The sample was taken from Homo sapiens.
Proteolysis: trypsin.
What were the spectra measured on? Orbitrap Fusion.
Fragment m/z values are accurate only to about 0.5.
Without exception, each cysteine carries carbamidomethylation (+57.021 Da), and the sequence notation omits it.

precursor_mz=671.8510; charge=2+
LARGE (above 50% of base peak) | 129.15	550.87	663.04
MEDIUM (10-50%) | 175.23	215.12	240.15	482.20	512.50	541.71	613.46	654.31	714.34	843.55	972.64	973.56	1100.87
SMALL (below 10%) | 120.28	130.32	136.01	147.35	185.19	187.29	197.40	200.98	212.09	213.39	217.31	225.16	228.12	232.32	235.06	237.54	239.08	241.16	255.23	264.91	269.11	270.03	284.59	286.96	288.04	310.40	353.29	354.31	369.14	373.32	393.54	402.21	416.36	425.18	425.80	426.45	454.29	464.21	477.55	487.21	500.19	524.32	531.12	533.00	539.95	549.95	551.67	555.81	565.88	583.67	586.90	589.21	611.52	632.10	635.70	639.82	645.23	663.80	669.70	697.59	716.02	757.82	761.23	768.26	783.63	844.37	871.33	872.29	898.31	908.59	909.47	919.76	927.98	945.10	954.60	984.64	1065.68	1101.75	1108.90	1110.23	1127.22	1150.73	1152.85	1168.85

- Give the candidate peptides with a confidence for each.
  EIKEETTSHLR
Certainty: very high

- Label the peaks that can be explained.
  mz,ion
663.04,precursor-H2O^2
550.87,y9^2
972.64,y8
215.12,a2
843.55,y7
482.20,b4-H2O
973.56,y8+i
613.46,y5
714.34,y6
1100.87,y9
512.50,y4
175.23,y1
487.21,y8^2
844.37,y7+i
1150.73,b10-H2O
1101.75,y9+i
225.16,b2-H2O
354.31,b3-NH3
353.29,b3-H2O
954.60,y8-H2O